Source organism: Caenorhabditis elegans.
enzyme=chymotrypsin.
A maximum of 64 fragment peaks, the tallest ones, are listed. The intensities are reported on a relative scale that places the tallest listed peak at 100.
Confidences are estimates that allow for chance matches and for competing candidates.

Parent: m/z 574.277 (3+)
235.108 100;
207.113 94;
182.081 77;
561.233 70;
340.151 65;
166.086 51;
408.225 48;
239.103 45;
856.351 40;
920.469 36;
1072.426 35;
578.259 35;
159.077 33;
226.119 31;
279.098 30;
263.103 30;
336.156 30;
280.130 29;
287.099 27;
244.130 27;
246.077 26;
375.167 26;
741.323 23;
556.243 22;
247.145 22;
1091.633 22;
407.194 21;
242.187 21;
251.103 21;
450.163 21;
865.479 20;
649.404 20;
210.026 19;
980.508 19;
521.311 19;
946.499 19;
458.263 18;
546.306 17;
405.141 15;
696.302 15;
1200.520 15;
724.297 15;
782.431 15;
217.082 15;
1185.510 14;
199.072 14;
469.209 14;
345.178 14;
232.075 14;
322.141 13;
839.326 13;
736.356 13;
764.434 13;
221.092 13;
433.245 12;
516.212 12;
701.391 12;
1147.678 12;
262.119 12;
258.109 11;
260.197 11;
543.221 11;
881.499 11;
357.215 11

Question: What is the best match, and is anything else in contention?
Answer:
1. KYDGNYDTDKIKNF - firm

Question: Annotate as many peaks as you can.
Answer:
166.086,y1
262.119,y2-H2O
263.103,y2-NH3
280.130,y2
287.099,internal-DGN
345.178,internal-TDK
357.215,internal-DKI
407.194,b3
408.225,y3
433.245,y7 2+
450.163,internal-YDGN
458.263,internal-TDKI
521.311,y4
561.233,b5-NH3
578.259,b5
649.404,y5
724.297,b6-NH3
741.323,b6
764.434,y6
839.326,b7-NH3
856.351,b7
865.479,y7
980.508,y8
1072.426,b9
1200.520,b10

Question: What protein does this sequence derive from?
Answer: Protein disulfide-isomerase (pdi-3, G5ED07), residues 214 to 227.

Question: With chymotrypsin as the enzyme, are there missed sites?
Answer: 2, located after Y2 and Y6.

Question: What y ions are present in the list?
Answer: y1, y2, y3, y4, y5, y6, y7 and y8.